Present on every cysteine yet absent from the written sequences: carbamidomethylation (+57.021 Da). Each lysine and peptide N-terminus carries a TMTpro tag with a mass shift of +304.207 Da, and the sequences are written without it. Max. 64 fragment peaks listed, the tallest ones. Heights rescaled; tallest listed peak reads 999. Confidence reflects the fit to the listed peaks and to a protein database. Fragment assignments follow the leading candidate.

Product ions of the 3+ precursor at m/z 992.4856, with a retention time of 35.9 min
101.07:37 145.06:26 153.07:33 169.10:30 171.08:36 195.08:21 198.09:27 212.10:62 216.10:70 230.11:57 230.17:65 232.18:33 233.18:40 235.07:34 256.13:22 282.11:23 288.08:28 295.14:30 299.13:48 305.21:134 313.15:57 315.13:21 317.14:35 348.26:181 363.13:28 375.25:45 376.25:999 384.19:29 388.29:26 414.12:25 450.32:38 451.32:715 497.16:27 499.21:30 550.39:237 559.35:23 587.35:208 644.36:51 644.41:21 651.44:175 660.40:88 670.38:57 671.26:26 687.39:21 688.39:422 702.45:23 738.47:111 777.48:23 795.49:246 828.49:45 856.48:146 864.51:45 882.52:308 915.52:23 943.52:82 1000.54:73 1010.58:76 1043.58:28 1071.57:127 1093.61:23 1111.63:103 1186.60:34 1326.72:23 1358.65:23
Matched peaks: y1 +K (451.32) | y2 +V (550.39) | y3 +T (651.44) | y4 +S (738.47) | y5 +G (795.49) | y6 +S (882.52) | y7 +Q (1010.58) | y8 +T (1111.63) | y10 +SQ (1326.72) | b1 +A (376.25) | b3 +PN (587.35) | b4 +T (688.39) | b6 +PA (856.48) | b7 +S (943.52) | b8 +G (1000.54) | b9 +A (1071.57) | b10 +N(+0.98) (1186.60) | b12 +GD (1358.65) | y5-18 (777.48) | y6-18 (864.51) | y8-18 (1093.61) | b4-18 (670.38) | a1 (348.26) | a3 (559.35) | a4 (660.40) | a6 (828.49) | a7 (915.52) | a9 (1043.58) | int. SG (145.06) | int. PA (169.10) | int. NT-18 (198.09) | int. PN (212.10) | int. NT (216.10) | int. QT (230.11) | int. SM(+15.99) (235.07) | int. PAS (256.13) | int. N(+0.98)GD (288.08) | int. PNT-18 (295.14) | int. SQT-18 (299.13) | int. PNT (313.15) | int. SQT (317.14) | int. M(+15.99)SQ (363.13) | int. NTPA (384.19) | int. PASGAN(+0.98) (499.21) | immonium Q (101.07) | whole tag (305.21)
Interpretation: APNTPASGAN(+0.98)GDGSM(+15.99)SQTQSGSTVK (very high, 98%)
Calculated mass: 2974.4435 Da; Precursor error: -2.9 ppm; Matched intensity: 90%; Bond coverage: 18 of 24; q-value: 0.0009; Residues the ladder does not order: P2-N3, P5-A6, G11-D12, G13-M15, S16-Q17

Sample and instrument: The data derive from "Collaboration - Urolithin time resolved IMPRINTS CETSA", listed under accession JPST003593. The sample derives from Homo sapiens. Conditions of this sample: strain: HEK293; material: cells; fraction: 2. Digestion: trypsin. Acquired on Q Exactive with HCD.